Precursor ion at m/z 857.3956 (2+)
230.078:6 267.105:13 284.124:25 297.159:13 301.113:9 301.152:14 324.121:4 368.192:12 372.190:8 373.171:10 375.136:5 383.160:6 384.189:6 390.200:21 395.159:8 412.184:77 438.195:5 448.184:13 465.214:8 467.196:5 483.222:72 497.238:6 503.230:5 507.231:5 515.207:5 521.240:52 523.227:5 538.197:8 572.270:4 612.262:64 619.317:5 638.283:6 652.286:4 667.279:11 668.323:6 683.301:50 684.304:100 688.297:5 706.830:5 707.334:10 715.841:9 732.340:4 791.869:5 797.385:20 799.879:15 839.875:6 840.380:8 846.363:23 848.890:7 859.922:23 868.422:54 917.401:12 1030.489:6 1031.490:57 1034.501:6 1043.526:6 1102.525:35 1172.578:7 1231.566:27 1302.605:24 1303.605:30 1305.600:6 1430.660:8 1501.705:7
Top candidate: DPAQAEAYAIYMQDK (confidence 99%)
Calculated monoisotopic mass: 1712.7716 Da; Error: +3.0 ppm; Cleavages seen: 12 of 14; Observed mass: 1712.777 Da; Order taken from the database: Q13-K15
Annotation: y3+ +QDK at 390.200, y4+ +M at 521.240, y5+ +Y at 684.304, y6+ +I at 797.385, y7+ +A at 868.422, y8+ +Y at 1031.490, y9+ +A at 1102.525, y10+ +E at 1231.566, y11+ +A at 1302.605, y12+ +Q at 1430.660, y12++ at 715.841, y13+ +A at 1501.705, y14++ +P at 799.879, b3+ +DPA at 284.124, b4+ +Q at 412.184, b5+ +A at 483.222, b6+ +E at 612.262, b7+ +A at 683.301, b8+ +Y at 846.363, b9+ +A at 917.401, b10+ +I at 1030.489, y3-H2O+ at 372.190, y3-NH3+ at 373.171, y4-H2O+ at 503.230, y5-NH3+ at 667.279, y12-H2O++ at 706.830, b4-NH3+ at 395.159, b5-H2O+ at 465.214, a4+ at 384.189, p-NH3++ at 848.890, internal PAQA at 368.192, internal MQD at 375.136, internal PAQAE at 497.238, internal YMQD at 538.197, y11+ 13C at 1303.605

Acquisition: The sample under study is from Adineta vaga. Experimental condition: material: whole animal soluble protein extract. The enzyme used for digestion was trypsin. Instrument: timsTOF Pro.